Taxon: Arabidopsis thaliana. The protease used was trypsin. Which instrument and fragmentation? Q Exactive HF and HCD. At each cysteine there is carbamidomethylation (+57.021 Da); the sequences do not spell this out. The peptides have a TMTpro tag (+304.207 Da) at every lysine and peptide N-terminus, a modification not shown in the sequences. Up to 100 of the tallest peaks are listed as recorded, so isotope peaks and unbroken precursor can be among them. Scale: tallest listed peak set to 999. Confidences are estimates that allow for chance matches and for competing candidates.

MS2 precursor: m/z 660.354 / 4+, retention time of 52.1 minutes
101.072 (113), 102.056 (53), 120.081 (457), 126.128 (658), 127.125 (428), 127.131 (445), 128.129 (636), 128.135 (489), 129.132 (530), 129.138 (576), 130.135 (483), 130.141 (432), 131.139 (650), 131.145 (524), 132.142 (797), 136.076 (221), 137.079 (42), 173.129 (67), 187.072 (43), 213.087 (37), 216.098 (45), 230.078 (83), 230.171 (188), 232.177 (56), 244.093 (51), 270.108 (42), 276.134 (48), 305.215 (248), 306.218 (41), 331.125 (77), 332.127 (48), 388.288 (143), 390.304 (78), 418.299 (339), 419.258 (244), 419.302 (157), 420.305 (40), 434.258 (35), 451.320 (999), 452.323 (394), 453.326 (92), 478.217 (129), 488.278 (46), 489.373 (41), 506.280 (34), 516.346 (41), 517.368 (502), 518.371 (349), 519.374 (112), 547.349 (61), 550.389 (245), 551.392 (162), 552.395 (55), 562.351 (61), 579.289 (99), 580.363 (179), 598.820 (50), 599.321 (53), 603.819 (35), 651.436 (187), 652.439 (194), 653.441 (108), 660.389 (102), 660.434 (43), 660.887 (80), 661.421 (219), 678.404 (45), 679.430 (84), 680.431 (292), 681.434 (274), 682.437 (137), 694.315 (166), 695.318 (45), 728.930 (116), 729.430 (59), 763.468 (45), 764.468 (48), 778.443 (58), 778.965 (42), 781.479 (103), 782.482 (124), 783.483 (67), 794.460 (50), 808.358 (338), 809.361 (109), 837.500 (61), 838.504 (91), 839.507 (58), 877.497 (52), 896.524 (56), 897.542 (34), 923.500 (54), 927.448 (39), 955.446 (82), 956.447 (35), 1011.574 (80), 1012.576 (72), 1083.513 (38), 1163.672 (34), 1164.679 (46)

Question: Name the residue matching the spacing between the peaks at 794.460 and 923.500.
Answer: Gap of 129.040 observed, consistent with residue mass 129.043 for glutamate (E).

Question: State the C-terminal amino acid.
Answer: The residue is lysine (K).

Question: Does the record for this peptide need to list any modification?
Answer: Nope.

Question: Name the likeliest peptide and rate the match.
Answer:
1) NCDNFQVTKEDVEK | very high

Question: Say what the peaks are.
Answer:
451.320,y1
132.142,reporter ion
126.128,reporter ion
131.139,reporter ion
128.129,reporter ion
129.138,reporter ion
129.132,reporter ion
131.145,reporter ion
128.135,reporter ion
130.135,reporter ion
120.081,imm. F
127.131,reporter ion
130.141,reporter ion
127.125,reporter ion
452.323,y1 13C
808.358,b4
305.215,whole tag
419.258,b1
661.421,y3-H2O
580.363,y2
694.315,b3
728.930,y7++
101.072,imm. Q
809.361,b4 13C
579.289,b2
453.326,y1 13C2
679.430,y3
562.351,y2-H2O
729.430,y7++ 13C
923.500,y5
102.056,imm. E
794.460,y4
678.404,y6++
695.318,b3 13C
306.218,whole tag 13C
Probable co-eluting peptide: LVYTNDQGETVK, charge 3, m/z 659.04; its peaks: b2 517.368, y2 550.389, y3 651.436, b3 680.431, b4 781.479, y5 837.500